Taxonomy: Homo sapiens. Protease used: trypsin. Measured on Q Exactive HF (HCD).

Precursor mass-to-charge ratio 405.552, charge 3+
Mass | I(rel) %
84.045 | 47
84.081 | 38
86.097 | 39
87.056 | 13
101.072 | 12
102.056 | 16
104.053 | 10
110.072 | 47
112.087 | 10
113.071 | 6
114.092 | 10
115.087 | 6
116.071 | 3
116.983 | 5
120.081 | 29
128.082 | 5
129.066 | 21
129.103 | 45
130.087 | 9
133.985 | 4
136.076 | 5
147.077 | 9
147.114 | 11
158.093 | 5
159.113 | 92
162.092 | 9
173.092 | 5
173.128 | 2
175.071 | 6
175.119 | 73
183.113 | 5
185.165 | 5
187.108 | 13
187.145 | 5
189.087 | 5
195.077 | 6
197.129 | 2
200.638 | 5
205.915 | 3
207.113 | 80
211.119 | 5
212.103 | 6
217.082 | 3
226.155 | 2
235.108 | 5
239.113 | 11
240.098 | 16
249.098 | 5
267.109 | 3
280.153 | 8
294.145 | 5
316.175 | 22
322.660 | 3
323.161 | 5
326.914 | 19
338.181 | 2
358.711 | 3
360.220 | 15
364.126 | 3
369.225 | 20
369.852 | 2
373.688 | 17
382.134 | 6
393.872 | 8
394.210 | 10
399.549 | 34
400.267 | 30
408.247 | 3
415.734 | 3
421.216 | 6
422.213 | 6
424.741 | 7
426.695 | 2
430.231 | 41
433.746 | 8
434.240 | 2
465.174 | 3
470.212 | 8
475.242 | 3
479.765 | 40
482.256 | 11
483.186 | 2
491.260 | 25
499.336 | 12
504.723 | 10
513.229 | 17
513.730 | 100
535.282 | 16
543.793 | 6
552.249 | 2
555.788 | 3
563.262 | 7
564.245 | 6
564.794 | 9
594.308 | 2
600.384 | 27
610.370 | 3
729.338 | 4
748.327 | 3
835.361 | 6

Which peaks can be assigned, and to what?
84.05  immonium Q-17
86.10  immonium L/I
101.07  a1
110.07  immonium H
112.09  immonium R-17
136.08  immonium Y
158.09  y1-17
175.12  y1
239.11  b2-18
240.10  b2-17
316.18  y4^2
338.18  b3-18
373.69  y5^2
399.55  precursor-18^3
430.23  y6^2
475.24  y3
479.77  y7^2
535.28  y8-17^2
543.79  y8^2
729.34  y5-17

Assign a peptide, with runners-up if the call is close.
QQVLDRYHR 99%